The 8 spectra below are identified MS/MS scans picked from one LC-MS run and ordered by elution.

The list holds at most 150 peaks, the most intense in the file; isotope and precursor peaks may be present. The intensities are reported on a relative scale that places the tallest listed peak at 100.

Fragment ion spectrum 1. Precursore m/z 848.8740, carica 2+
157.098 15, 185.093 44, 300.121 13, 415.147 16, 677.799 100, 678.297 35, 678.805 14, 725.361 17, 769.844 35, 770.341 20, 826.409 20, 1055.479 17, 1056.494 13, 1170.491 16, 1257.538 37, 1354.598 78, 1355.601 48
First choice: SAPSPSDDNTASSAYAR
Probability correct: 90%
Molecular formula: C68H105N21O30
Error: -0.1 ppm
Explained intensity: 95%
Source protein: Uncharacterized protein (THAPSDRAFT_269759, B8CCD1)
Protein positions: 57-73
Fragment annotation:
157.098: int(PS-CO)
185.093: int(PS)
300.121: int(PSD)
415.147: int(PSDD)
677.799: y13(2+)
678.297: y13(2+)+i
678.805: y13(2+)+2i
725.361: y7
769.844: y15(2+)
770.341: y15(2+)+i
826.409: y8
1055.479: y10
1257.538: y12
1354.598: y13
1355.601: y13+i

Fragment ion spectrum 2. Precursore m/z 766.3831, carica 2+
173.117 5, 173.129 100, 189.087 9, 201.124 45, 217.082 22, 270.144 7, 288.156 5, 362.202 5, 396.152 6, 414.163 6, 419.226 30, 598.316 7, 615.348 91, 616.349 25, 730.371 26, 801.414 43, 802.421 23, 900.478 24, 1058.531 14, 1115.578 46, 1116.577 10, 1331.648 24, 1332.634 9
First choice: TVSEGGTVADPVGTNK
Probability correct: 99%
Molecular formula: C63H106N18O26
Error: -0.6 ppm
Explained intensity: 95%
Fragment annotation:
173.129: a2
189.087: int(SE-CO)
201.124: b2
217.082: int(SE)
270.144: b3-H2O
288.156: b3
362.202: y3
419.226: y4
598.316: y6-NH3
615.348: y6
616.349: y6+i
730.371: y7
801.414: y8
802.421: y8+i
900.478: y9
1058.531: y11
1115.578: y12
1116.577: y12+i
1331.648: y14

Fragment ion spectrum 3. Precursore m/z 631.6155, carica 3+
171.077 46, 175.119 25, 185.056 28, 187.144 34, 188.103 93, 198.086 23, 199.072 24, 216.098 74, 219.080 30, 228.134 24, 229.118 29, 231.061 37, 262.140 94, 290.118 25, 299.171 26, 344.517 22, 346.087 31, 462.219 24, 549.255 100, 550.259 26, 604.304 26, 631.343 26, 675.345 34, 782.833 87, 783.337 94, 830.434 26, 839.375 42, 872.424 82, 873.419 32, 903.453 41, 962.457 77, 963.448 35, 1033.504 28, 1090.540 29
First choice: NTLDDDEKADNISAEDK
Probability correct: 90%
Molecular formula: C75H121N21O36
Error: -1.9 ppm
Explained intensity: 61%
Source protein: Heat shock protein/chaperone (hsp70_4, B8BWB9)
Protein positions: 564-580
Fragment annotation:
188.103: a2
198.086: b2-H2O
199.072: b2-NH3
216.098: b2
228.134: int(NI)
229.118: int(LD)
231.061: int(DD)
262.140: y2
346.087: int(DDD)
462.219: y4
549.255: y5
550.259: y5+i
782.833: y14(2+)
783.337: y14(2+)+i
839.375: y15(2+)
962.457: y9
1090.540: y10

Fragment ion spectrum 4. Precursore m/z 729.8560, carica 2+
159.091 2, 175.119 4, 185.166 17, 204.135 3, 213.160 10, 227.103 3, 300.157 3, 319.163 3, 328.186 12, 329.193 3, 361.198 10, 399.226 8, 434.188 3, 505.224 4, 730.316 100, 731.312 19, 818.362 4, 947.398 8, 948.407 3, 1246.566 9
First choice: LVDAIEANQADDGK
Probability correct: 99%
Molecular formula: C60H99N17O25
Error: -1.6 ppm
Explained intensity: 38%
Source protein: NAD(P)-binding domain-containing protein (THAPSDRAFT_8672, B8LBP8)
Protein positions: 111-124
Fragment annotation:
185.166: a2
204.135: y2
213.160: b2
300.157: int(DAI)
319.163: y3
328.186: b3
399.226: b4
434.188: y4
505.224: y5
818.362: y8
947.398: y9
948.407: y9+i
1246.566: y12

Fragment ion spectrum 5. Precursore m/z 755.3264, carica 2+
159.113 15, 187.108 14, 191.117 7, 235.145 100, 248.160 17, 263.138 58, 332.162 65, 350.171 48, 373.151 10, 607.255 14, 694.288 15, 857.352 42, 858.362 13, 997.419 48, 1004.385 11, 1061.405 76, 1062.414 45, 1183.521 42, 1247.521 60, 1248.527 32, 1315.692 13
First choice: VYSVGM(ox)YSDDETK
Probability correct: 99%
Molecular formula: C64H96N14O26S
Error: +2.8 ppm
Explained intensity: 84%
Source protein: Chalcone isomerase domain-containing protein (THAPSDRAFT_1254, B8BQE2)
Protein positions: 62-74
Fragment annotation:
159.113: int(SV-CO)
187.108: int(SV)
235.145: a2
248.160: y2
263.138: b2
332.162: b3-H2O
350.171: b3
607.255: y5
694.288: y6
857.352: y7
858.362: y7+i
1004.385: y8
1061.405: y9
1062.414: y9+i
1247.521: y11
1248.527: y11+i

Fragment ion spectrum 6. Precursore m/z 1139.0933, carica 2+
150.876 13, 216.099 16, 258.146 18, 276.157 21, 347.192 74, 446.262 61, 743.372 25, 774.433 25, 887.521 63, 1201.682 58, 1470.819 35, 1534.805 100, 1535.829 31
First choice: AVGSSQNVSM(ox)VNTVLNTIVAEK
Probability correct: 90%
Molecular formula: C95H165N27O35S
Error: +1.7 ppm
Explained intensity: 92%
Source protein: GS catalytic domain-containing protein (GLNN, B8CGK1)
Protein positions: 395-416
Fragment annotation:
216.099: int(SQ)
258.146: y2-H2O
276.157: y2
347.192: y3
446.262: y4
743.372: b8
774.433: y7
887.521: y8
1201.682: y11
1470.819: y14-CH4SO
1534.805: y14

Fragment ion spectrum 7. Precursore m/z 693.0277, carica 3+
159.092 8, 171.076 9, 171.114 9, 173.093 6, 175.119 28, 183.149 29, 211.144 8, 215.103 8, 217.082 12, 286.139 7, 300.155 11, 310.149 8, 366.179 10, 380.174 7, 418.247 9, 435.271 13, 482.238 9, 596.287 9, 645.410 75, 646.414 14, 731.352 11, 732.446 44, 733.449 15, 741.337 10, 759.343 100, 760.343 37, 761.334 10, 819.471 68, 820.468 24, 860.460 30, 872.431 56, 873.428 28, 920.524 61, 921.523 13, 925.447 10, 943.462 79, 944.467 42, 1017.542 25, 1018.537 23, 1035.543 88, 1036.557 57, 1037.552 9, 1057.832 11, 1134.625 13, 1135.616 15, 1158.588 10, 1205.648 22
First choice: ATHTAGGYLAVDTSSPIFLR
Probability correct: 99%
Molecular formula: C93H145N25O29
Error: -1.3 ppm
Explained intensity: 85%
Source protein: GS catalytic domain-containing protein (GLNN, B8CGK1)
Protein positions: 54-73
Fragment annotation:
171.114: int(AV)
173.093: b2
175.119: y1
183.149: int(PI-CO)
211.144: int(PI)
215.103: int(VD)
217.082: int(DT)
286.139: int(AVD)
310.149: b3
380.174: b8(2+)
418.247: y3-NH3
435.271: y3
482.238: b5
596.287: b7
645.410: y5
646.414: y5+i
731.352: a8
732.446: y6
733.449: y6+i
741.337: b8-H2O
759.343: b8
760.343: b8+i
819.471: y7
820.468: y7+i
872.431: b9
873.428: b9+i
920.524: y8
921.523: y8+i
925.447: b10-H2O
943.462: b10
944.467: b10+i
1017.542: y9-H2O
1018.537: y9-H2O+i
1035.543: y9
1134.625: y10
1205.648: y11

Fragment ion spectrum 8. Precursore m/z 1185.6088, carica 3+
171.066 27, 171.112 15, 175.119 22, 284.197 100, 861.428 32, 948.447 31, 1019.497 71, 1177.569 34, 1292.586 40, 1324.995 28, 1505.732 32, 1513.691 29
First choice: GLLYVDEVNLLDDHLVDILLDSAASGWNTVER
Probability correct: 90%
Molecular formula: C158H248N40O53
Error: +3.0 ppm
Explained intensity: 75%
Fragment annotation:
171.112: b2
175.119: y1
284.197: b3
861.428: y7
948.447: y8
1019.497: y9
1177.569: y11
1292.586: y12

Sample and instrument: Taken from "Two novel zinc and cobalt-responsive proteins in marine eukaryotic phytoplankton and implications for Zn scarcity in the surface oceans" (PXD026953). Sample details: organism: Thalassiosira pseudonana; strain: CCMP1335; material: whole cells; treatment: cobalt added (no zinc); time: log phase; medium: EDTA-buffered trace metal seawater medium. The protease used was trypsin. MS used: Q Exactive.